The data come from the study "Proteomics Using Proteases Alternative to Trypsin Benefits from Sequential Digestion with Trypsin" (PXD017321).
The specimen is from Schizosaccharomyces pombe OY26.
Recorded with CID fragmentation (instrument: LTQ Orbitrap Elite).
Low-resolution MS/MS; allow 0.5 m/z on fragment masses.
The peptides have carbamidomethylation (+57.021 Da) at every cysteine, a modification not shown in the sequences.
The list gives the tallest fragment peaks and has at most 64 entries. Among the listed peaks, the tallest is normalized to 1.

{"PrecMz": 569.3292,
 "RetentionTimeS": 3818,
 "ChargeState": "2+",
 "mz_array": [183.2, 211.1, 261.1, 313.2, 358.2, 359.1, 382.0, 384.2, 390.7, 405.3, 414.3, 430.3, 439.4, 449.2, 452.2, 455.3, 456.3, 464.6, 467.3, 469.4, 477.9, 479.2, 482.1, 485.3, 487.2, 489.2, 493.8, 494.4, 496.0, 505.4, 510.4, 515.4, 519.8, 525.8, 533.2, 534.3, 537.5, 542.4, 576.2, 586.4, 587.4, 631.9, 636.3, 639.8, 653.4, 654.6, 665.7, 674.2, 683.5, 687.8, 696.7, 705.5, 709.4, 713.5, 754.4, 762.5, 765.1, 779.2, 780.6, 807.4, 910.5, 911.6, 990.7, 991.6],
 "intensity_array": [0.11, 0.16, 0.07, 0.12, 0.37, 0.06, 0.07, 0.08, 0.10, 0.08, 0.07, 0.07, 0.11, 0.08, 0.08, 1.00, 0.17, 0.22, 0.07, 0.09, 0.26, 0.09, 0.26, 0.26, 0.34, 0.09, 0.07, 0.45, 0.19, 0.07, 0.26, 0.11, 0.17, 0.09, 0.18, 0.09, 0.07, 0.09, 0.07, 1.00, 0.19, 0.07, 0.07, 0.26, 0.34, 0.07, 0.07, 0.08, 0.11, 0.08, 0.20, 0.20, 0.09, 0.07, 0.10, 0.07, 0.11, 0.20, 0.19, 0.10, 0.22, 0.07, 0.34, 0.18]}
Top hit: VKGVTTPPPLE
Confidence in the match: firm
Could also be: none close
Monoisotopic mass: 1136.6441 Da
Mass error: -0.2 ppm
Intensity explained: 49%
Bonds covered: 9 of 10
Protein: Saccharopine dehydrogenase [NAD(+), L-lysine-forming] (lys3, Q09694)
Taxon: Schizosaccharomyces pombe
Precursor neutral mass: 1136.644 Da
Order not shown by the fragments: G3-V4
Fragment annotation: 586.4 = b6 | 455.3 = y4 | 358.2 = y3 | 653.4 = y6 | 990.7 = b10 | 485.3 = b5 | 910.5 = y9 | 587.4 = b6 isotope | 496.0 = b10++ | 780.6 = b8 | 991.6 = b10 isotope | 519.8 = y10++ | 456.3 = y4 isotope | 683.5 = b7 | 754.4 = y7 | 384.2 = b4 | 467.3 = b5-H2O | 911.6 = y9 isotope | 261.1 = y2 | 654.6 = y6 isotope | 762.5 = b8-H2O | 359.1 = y3 isotope